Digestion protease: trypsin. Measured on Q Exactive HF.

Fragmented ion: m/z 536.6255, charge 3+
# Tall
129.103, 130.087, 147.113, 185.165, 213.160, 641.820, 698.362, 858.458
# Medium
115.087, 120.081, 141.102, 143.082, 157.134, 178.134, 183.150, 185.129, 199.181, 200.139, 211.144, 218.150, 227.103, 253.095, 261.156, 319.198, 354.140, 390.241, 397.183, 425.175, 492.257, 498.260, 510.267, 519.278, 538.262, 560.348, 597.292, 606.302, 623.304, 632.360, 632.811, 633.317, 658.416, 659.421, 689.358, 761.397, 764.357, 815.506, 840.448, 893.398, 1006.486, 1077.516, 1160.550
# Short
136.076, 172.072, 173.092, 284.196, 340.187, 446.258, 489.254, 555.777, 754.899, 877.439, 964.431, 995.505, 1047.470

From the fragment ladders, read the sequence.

The precursor ion (m/z 536.6255, charge 3+) has a neutral mass of 1606.855 Da.

The y ions, taken from the C-terminus, build up from water plus a proton (19.018):
y1 147.113: +128.095 = K
y2 218.150: +71.037 = A
y3 319.198: +101.048 = T
y4 390.241: +71.043 = A
y5 519.278: +129.037 = E
y6 632.360: +113.082 = L/I
y7 761.397: +129.037 = E
y8 858.458: +97.061 = P
y9 995.505: +137.047 = H
From the final y ion to the whole peptide (MH+): 612.36 = a gap of unknown composition

That gives (612.36 Da)HPELEATAK; these steps do not settle the rest. L stands for leucine or isoleucine, which have the same mass.

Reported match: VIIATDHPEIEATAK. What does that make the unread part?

612.36 Da is VIIATD, whose residues add up to 612.348.
Its calculated mass is 1606.857 Da, and the precursor gives 1606.855.

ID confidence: 99%
Peak assignments: 147.113 (y1) | 218.150 (y2) | 319.198 (y3) | 390.241 (y4) | 519.278 (y5) | 632.360 (y6) | 761.397 (y7) | 858.458 (y8) | 995.505 (y9) | 498.260 (y9++) | 555.777 (y10++) | 606.302 (y11++) | 641.820 (y12++) | 698.362 (y13++) | 754.899 (y14++) | 213.160 (b2) | 129.103 (y1-H2O) | 130.087 (y1-NH3) | 200.139 (y2-H2O) | 840.448 (y8-H2O) | 489.254 (y9-H2O++) | 597.292 (y11-H2O++) | 632.811 (y12-H2O++) | 633.317 (y12-NH3++) | 689.358 (y13-H2O++) | 185.165 (a2) | 157.134 (internal IA-CO) | 173.092 (internal AT) | 185.129 (internal IA) | 227.103 (internal PE) | 253.095 (internal DH) | 340.187 (internal PEI) | 354.140 (internal TDH)